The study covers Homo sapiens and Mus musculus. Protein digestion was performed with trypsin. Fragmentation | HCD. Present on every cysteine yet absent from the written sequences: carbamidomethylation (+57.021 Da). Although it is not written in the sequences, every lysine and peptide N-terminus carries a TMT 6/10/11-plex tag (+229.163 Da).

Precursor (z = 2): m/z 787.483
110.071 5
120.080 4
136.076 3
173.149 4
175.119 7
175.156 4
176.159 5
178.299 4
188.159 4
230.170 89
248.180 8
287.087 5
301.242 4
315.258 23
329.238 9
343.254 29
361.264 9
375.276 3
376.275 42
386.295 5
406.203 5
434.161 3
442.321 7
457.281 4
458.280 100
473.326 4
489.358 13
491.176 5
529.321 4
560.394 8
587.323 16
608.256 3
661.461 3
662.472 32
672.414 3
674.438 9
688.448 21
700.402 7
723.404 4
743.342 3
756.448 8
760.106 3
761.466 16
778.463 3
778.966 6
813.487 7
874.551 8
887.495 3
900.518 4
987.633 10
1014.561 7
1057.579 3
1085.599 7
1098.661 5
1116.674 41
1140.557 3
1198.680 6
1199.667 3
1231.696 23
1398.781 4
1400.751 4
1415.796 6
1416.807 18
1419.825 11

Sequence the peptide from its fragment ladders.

The precursor is at m/z 787.483, its charge is 2+, and its neutral mass is 1572.951 Da.

Here is the y series, read from the C-terminus and starting from water plus a proton (19.018):
y1 376.275: +357.257 = K(+229.16)
y2 489.358: +113.083 = L/I
y3 560.394: +71.036 = A
y4 674.438: +114.044 = N
y5 761.466: +87.028 = S
y6 874.551: +113.085 = L/I
y7 987.633: +113.082 = L/I
y8 1116.674: +129.041 = E
y9 1231.696: +115.022 = maybe D
From the final y ion to the whole peptide (MH+): 342.26 = L/I with the terminal +229.16

The b ladder begins at 1.007 (a proton) and is read from the N-terminus:
b1 343.254: +342.247 = L/I with the terminal +229.16
b2 458.280: +115.026 = maybe D
b3 587.323: +129.043 = E
b4 700.402: +113.079 = L/I
b5 813.487: +113.085 = L/I
b6 900.518: +87.031 = S
b7 1014.561: +114.043 = N
b8 1085.599: +71.038 = A
b9 1198.680: +113.081 = L/I
From the last b ion up to MH+ less water: 357.27 = K(+229.16)

So far the sequence reads L<115.026>ELLSNALK, with masses in place of the unread parts. Any L could be I.

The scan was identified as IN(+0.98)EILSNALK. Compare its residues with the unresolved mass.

115.026: N(+0.98), 115.027 by calculation
Whole peptide: calculated 1572.949 Da, measured 1572.951.

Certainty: 0.99
Peak assignments: 230.170: tag ion, 315.258: a1, 343.254: b1, 376.275: y1, 458.280: b2, 489.358: y2, 560.394: y3, 587.323: b3, 674.438: y4, 700.402: b4, 761.466: y5, 778.463: p-H2O^2, 778.966: p-NH3^2, 813.487: b5, 874.551: y6, 900.518: b6, 987.633: y7, 1014.561: b7, 1085.599: b8, 1098.661: y8-H2O, 1116.674: y8, 1198.680: b9, 1231.696: y9